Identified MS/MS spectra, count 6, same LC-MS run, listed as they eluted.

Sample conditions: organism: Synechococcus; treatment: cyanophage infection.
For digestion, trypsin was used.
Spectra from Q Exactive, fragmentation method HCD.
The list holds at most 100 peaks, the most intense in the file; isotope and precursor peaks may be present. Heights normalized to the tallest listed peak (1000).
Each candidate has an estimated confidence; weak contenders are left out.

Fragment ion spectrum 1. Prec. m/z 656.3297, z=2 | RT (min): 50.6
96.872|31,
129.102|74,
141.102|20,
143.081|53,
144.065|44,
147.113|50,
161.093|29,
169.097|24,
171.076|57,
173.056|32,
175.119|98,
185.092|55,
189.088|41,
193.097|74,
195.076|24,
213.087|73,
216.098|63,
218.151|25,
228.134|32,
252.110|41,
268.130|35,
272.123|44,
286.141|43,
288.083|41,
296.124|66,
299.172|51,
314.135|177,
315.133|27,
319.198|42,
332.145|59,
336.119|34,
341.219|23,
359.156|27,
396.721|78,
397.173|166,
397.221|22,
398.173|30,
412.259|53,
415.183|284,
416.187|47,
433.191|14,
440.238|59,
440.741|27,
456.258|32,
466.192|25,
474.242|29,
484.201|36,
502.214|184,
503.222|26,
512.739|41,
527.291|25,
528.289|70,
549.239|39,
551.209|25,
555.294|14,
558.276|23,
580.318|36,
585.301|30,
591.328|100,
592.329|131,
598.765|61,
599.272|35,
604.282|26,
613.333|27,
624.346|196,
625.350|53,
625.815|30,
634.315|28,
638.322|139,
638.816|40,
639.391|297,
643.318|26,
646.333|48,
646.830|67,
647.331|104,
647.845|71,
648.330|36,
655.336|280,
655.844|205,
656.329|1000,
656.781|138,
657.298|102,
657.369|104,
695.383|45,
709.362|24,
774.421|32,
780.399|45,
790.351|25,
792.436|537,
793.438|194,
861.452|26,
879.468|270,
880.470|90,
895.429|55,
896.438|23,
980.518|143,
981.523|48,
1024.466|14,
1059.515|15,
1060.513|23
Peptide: [Acetyl]-TSTTSPAPAHTAK - 0.99
PTMs: acetylation on the N-terminus
Backbone bonds with an ion: 11 of 12
Order not shown by the fragments: S2-T3
Fragment ions:
  129.102 y1-18
  141.102 internal PA-28
  144.065 b1
  147.113 y1
  161.093 internal ST-28
  169.097 internal PA
  171.076 internal ST-18
  185.092 internal SP
  189.088 internal ST
  213.087 b2-18
  218.151 y2
  268.130 internal TSP-18
  286.141 internal TSP
  314.135 b3-18
  319.198 y3
  332.145 b3
  396.721 y8^2+
  397.221 y8^2+ 13C
  415.183 b4-18
  416.187 b4-18 13C
  433.191 b4
  440.238 y9^2+
  440.741 y9^2+ 13C
  456.258 y4
  474.242 internal PAPAH
  502.214 b5-18
  503.222 b5-18 13C
  527.291 y5
  624.346 y6
  625.350 y6 13C
  647.331 precursor-18^2+
  656.329 precursor^2+
  695.383 y7
  774.421 y8-18
  792.436 y8
  793.438 y8 13C
  861.452 y9-18
  879.468 y9
  880.470 y9 13C
  980.518 y10
  981.523 y10 13C

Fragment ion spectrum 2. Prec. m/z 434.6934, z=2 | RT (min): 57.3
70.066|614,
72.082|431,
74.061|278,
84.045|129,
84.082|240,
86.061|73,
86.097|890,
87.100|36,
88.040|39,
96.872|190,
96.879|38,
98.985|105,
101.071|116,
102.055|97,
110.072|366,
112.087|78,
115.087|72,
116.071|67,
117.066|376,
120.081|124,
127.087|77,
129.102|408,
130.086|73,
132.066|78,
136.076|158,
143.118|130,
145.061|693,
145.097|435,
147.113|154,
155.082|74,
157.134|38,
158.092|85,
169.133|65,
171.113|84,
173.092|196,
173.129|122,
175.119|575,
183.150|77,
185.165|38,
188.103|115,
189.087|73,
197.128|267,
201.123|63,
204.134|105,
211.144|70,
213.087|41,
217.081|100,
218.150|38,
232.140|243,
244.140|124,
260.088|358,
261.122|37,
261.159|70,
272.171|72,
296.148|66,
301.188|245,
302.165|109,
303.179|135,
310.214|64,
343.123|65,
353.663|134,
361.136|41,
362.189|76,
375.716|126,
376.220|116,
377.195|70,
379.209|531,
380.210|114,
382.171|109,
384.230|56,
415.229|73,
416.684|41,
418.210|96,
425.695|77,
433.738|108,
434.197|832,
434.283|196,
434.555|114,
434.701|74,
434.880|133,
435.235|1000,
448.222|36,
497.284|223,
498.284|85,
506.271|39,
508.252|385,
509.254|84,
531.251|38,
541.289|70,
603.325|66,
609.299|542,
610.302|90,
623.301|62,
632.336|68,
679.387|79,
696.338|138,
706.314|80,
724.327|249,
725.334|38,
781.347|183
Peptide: SGDTEFGR - 0.99
PTMs: none
Backbone bonds with an ion: 7 of 7
Order not shown by the fragments: none
Fragment ions:
  74.061 imm(T)
  84.045 imm(E-18)
  88.040 imm(D)
  102.055 imm(E)
  112.087 imm(R-17)
  117.066 a2
  120.081 imm(F)
  145.061 b2
  158.092 y1-17
  175.119 y1
  232.140 y2
  260.088 b3
  296.148 y5-18^2+
  343.123 b4-18
  353.663 y6-18^2+
  361.136 b4
  379.209 y3
  380.210 y3 13C
  382.171 y7-18^2+
  508.252 y4
  509.254 y4 13C
  609.299 y5
  610.302 y5 13C
  706.314 y6-18
  724.327 y6
  725.334 y6 13C
  781.347 y7

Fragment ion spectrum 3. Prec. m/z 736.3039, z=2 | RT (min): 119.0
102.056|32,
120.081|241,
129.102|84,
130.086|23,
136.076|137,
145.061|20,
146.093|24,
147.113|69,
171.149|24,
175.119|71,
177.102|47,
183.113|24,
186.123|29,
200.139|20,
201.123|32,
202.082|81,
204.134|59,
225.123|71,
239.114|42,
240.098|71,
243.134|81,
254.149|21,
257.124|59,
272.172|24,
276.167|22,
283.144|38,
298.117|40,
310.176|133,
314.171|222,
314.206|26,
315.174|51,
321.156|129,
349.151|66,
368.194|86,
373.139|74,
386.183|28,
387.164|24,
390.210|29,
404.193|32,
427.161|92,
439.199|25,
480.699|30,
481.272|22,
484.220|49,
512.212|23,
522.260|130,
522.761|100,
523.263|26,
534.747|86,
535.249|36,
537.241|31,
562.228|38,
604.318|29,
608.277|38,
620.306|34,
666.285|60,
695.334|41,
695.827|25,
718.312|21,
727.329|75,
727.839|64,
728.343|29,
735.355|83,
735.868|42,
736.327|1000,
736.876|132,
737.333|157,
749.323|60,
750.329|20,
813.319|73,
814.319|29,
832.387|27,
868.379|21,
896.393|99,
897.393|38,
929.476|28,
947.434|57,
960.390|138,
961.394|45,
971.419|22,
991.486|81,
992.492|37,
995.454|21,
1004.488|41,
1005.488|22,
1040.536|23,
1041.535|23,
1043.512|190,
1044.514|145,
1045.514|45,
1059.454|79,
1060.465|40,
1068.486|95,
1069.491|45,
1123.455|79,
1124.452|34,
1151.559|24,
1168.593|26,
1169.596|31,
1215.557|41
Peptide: SGGFYFM[Oxidation]EM[Oxidation]NTR - 0.99
PTMs: oxidation on M7 and oxidation on M9
Backbone bonds with an ion: 10 of 11
Order not shown by the fragments: S1-G2
Fragment ions:
  102.056 imm(E)
  120.081 imm(F)
  136.076 imm(Y)
  145.061 b2
  175.119 y1
  202.082 b3
  276.167 y2
  321.156 a4
  349.151 b4
  390.210 y3
  480.699 y7^2+
  484.220 a5
  512.212 b5
  537.241 y4
  562.228 y8^2+
  666.285 y5
  749.323 y6-64
  750.329 y6-64 13C
  813.319 y6
  814.319 y6 13C
  896.393 y7-64
  897.393 y7-64 13C
  960.390 y7
  961.394 y7 13C
  1059.454 y8-64
  1060.465 y8-64 13C
  1123.455 y8
  1124.452 y8 13C

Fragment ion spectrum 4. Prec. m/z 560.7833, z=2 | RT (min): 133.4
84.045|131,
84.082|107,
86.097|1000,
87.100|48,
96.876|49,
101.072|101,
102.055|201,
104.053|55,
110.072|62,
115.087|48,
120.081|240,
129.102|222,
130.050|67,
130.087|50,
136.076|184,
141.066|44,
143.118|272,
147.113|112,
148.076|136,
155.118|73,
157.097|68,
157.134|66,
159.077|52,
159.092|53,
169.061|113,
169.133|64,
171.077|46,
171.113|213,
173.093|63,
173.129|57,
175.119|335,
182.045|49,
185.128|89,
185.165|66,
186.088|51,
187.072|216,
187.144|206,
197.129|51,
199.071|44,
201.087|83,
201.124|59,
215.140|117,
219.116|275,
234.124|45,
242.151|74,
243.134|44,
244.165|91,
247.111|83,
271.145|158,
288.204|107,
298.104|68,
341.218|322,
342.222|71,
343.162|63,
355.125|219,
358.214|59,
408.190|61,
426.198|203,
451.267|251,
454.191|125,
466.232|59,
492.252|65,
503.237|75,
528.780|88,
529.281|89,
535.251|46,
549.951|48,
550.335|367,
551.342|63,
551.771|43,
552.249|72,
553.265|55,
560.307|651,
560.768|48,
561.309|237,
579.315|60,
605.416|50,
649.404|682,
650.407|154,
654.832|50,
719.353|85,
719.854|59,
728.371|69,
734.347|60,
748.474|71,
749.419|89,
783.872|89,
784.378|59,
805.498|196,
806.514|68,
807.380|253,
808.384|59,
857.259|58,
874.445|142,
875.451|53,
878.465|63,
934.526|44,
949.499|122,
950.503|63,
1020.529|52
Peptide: M[Oxidation]VAEWFPPK - 0.90
PTMs: oxidation on M1
Backbone bonds with an ion: 4 of 8
Order not shown by the fragments: M1-V2, A3-F6
Fragment ions:
  84.045 imm(E-18)
  84.082 imm(K-17)
  102.055 imm(E)
  104.053 imm(M)
  120.081 imm(F)
  129.102 y1-18
  130.087 y1-17
  147.113 y1
  159.092 imm(W)
  219.116 a2
  244.165 y2
  247.111 b2
  341.218 y3
  342.222 y3 13C
  528.780 precursor-64^2+
  529.281 precursor-64^2+ 13C
  551.771 precursor-18^2+
  874.445 y7
  875.451 y7 13C
Another precursor seems to contribute: EGEGVVVYLR (2+), giving y1 175.119, b2 187.072, y2 288.204, y3 451.267, y4 550.335, y5 649.404, y6 748.474, y7 805.498

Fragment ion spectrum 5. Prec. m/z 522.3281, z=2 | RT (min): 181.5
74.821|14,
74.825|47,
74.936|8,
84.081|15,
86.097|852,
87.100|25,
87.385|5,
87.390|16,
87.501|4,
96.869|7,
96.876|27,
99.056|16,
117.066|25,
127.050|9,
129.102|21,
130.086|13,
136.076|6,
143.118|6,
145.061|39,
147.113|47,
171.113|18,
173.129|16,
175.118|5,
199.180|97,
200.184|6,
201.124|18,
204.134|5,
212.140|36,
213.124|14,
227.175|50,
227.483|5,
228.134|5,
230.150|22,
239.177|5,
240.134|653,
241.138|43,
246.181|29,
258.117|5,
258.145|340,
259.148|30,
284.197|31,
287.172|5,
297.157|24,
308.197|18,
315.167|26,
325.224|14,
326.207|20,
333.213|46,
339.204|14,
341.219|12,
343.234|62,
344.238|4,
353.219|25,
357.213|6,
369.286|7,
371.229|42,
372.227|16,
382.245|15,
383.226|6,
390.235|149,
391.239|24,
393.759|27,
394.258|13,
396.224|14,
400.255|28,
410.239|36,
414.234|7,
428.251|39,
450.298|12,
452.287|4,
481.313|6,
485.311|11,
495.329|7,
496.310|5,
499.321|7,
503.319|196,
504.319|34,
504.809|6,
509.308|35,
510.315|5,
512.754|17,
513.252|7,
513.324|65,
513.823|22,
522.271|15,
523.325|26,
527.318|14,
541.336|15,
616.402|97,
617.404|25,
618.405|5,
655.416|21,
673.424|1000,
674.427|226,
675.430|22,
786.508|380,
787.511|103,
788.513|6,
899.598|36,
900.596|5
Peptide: GSLLGIIGSVK - 0.99
PTMs: none
Backbone bonds with an ion: 9 of 10
Order not shown by the fragments: G1-S2
Fragment ions:
  84.081 imm(K-17)
  86.097 imm(L/I)
  87.100 imm(L/I) 13C
  117.066 a2
  127.050 b2-18
  129.102 y1-18
  130.086 y1-17
  143.118 internal LG-28
  145.061 b2
  147.113 y1
  171.113 internal LG
  173.129 internal SL-28
  199.180 internal LL-28
  200.184 internal LL-28 13C
  201.124 internal SL
  227.175 internal LL
  230.150 a3
  240.134 b3-18
  241.138 b3-18 13C
  246.181 y2
  258.145 b3
  259.148 b3 13C
  284.197 internal LLG
  333.213 y3
  341.219 internal GIIG
  343.234 a4
  344.238 a4 13C
  353.219 b4-18
  357.213 internal IGSV
  371.229 b4
  372.227 y4-18
  390.235 y4
  391.239 y4 13C
  393.759 y8^2+
  394.258 y8^2+ 13C
  400.255 a5
  410.239 b5-18
  428.251 b5
  450.298 y9^2+
  485.311 y5-18
  503.319 y5
  504.319 y5 13C
  513.324 precursor-18^2+
  513.823 precursor-18^2+ 13C
  541.336 b6
  616.402 y6
  617.404 y6 13C
  618.405 y6 13C2
  655.416 y7-18
  673.424 y7
  674.427 y7 13C
  675.430 y7 13C2
  786.508 y8
  787.511 y8 13C
  788.513 y8 13C2
  899.598 y9
  900.596 y9 13C

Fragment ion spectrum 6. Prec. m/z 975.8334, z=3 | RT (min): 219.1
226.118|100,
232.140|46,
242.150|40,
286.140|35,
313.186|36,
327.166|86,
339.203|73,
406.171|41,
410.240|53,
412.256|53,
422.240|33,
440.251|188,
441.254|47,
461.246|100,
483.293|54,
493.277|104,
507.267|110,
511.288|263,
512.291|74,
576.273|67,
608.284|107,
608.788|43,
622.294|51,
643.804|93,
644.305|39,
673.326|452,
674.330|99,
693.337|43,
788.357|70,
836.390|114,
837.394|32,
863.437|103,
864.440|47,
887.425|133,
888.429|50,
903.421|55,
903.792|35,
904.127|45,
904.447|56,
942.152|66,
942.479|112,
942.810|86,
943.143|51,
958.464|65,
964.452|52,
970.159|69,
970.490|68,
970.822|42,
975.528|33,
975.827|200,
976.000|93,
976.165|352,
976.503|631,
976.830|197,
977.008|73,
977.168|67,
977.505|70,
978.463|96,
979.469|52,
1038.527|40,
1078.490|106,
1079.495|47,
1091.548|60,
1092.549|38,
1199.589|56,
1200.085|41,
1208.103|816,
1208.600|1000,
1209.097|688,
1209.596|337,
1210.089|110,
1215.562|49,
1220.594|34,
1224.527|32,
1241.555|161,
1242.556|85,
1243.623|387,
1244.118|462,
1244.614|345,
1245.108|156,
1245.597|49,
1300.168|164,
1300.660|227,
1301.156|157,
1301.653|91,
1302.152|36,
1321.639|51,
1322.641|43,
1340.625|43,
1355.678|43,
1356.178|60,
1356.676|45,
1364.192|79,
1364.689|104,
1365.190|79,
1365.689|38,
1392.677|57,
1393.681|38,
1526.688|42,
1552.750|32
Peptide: TPQLAPNEAVRDQIATEIDQIDQFGR - 0.99
PTMs: none
Backbone bonds with an ion: 14 of 25
Order not shown by the fragments: P6-I14, Q20-I21, Q23-F24, G25-R26
Fragment ions:
  226.118 internal PQ
  232.140 y2
  242.150 internal QL
  313.186 internal QLA
  327.166 b3
  339.203 internal PQL
  410.240 internal PQLA
  412.256 a4
  422.240 b4-18
  440.251 b4
  441.254 b4 13C
  483.293 a5
  493.277 b5-18
  507.267 y4
  511.288 b5
  512.291 b5 13C
  622.294 y5
  863.437 y7
  864.440 y7 13C
  904.447 b9-18
  942.152 y25^3+
  942.479 y25^3+ 13C
  942.810 y25^3+ 13C2
  943.143 y25^3+ 13C3
  970.159 precursor-17^3+
  970.490 precursor-17^3+ 13C
  970.822 precursor-17^3+ 13C2
  975.827 precursor^3+
  976.165 precursor^3+ 13C
  976.503 precursor^3+ 13C2
  976.830 precursor^3+ 13C3
  978.463 y8
  979.469 y8 13C
  1091.548 y9
  1092.549 y9 13C
  1199.589 y21-17^2+
  1200.085 y21-17^2+ 13C
  1208.103 y21^2+
  1208.600 y21^2+ 13C
  1209.097 y21^2+ 13C2
  1209.596 y21^2+ 13C3
  1220.594 y10
  1243.623 y22^2+
  1244.118 y22^2+ 13C
  1244.614 y22^2+ 13C2
  1245.108 y22^2+ 13C3
  1300.168 y23^2+
  1300.660 y23^2+ 13C
  1301.156 y23^2+ 13C2
  1301.653 y23^2+ 13C3
  1321.639 y11
  1322.641 y11 13C
  1355.678 y24-17^2+
  1356.178 y24-17^2+ 13C
  1356.676 y24-17^2+ 13C2
  1364.192 y24^2+
  1364.689 y24^2+ 13C
  1365.190 y24^2+ 13C2
  1365.689 y24^2+ 13C3
  1392.677 y12
  1393.681 y12 13C